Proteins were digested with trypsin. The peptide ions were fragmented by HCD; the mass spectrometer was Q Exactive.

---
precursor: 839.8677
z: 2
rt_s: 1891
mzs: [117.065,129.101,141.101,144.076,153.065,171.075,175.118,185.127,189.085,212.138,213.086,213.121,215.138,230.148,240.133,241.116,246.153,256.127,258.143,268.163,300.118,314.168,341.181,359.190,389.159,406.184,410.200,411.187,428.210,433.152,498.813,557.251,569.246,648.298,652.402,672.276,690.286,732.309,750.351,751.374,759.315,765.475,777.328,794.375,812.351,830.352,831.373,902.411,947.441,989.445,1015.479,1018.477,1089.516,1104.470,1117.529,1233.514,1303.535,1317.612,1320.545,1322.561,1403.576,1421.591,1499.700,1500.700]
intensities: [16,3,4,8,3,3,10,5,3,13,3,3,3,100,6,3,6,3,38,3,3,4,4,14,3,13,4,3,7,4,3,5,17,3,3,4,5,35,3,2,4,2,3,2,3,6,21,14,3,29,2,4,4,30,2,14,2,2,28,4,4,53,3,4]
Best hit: (cam)-SLTSEDSAVYYC(cam)AR
Posterior probability: 60%
Neutral mass: 1677.721 Da
Fragment ions: y_1+ (175.12); y_2+ (246.15); y_3+ (406.18); y_4+ (569.25); y_5+ (732.31); y_6+ (831.37); y_7+ (902.41); y_8+ (989.45); y_9+ (1104.47); y_10+ (1233.51); y_11+ (1320.55); y_12+ (1421.59); b_2+ (258.14); b_3+ (359.19); b_6+ (690.29); b_7+ (777.33); y_3-NH3+ (389.16); y_12-H2O+ (1403.58); b_2-H2O+ (240.13); b_3-H2O+ (341.18); b_4-H2O+ (428.21); b_5-H2O+ (557.25); b_6-H2O+ (672.28); b_7-H2O+ (759.32); b_8-H2O+ (830.35); a_1+ (117.07); a_2+ (230.15); int TS-H2O (171.08); int TS (189.09); int LT (215.14); int TSED (433.15)